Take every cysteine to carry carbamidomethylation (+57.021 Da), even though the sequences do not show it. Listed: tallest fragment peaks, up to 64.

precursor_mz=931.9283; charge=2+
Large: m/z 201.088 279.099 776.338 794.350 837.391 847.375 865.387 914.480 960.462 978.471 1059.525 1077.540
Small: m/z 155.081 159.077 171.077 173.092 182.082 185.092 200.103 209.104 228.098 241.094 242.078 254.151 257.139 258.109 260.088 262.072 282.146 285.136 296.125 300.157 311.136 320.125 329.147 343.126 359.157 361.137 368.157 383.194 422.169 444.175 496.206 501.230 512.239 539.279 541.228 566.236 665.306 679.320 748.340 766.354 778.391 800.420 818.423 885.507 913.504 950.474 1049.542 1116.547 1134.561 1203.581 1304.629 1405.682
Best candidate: EAVDQNHAIVGSTTGSNY
Estimated confidence: 0.99
Mass error: -1.2 ppm
Bonds covered: 10 of 17
Organism: Caenorhabditis elegans
Neutral mass: 1861.842 Da
Annotation:
m/z 865.387: b8
m/z 978.471: b9
m/z 1077.540: b10
m/z 847.375: b8-H2O
m/z 794.350: b7
m/z 960.462: b9-H2O
m/z 837.391: a8
m/z 776.338: b7-H2O
m/z 1059.525: b10-H2O
m/z 279.099: y2-NH3
m/z 201.088: b2
m/z 766.354: a7
m/z 296.125: y2
m/z 1134.561: b11
m/z 950.474: a9
m/z 1203.581: b12-H2O
m/z 182.082: y1
m/z 159.077: internal TG
m/z 1304.629: b13-H2O
m/z 541.228: y5
m/z 1049.542: a10
m/z 173.092: a2
m/z 282.146: b3-H2O
m/z 422.169: y4-H2O
m/z 209.104: internal HA
m/z 1116.547: b11-H2O
m/z 300.157: b3
m/z 1405.682: b14-H2O
m/z 539.279: b10++

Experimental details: Sample: Caenorhabditis elegans. Sample conditions: strain: syp-4::ha(ie29); gfp::cosa-1(meIs8); genotype: HA-tagged SYP-4, GFP-tagged COSA-1; material: meiotic nuclei from germline; time: young adult (48 hours after L1); medium: peptone-enriched nematode growth medium with E. coli OP50; treatment: bait: anti-HA antibody (SYP-4::HA); extract: anti-HA immunoprecipitation, in-gel digestion. The protease here was chymotrypsin.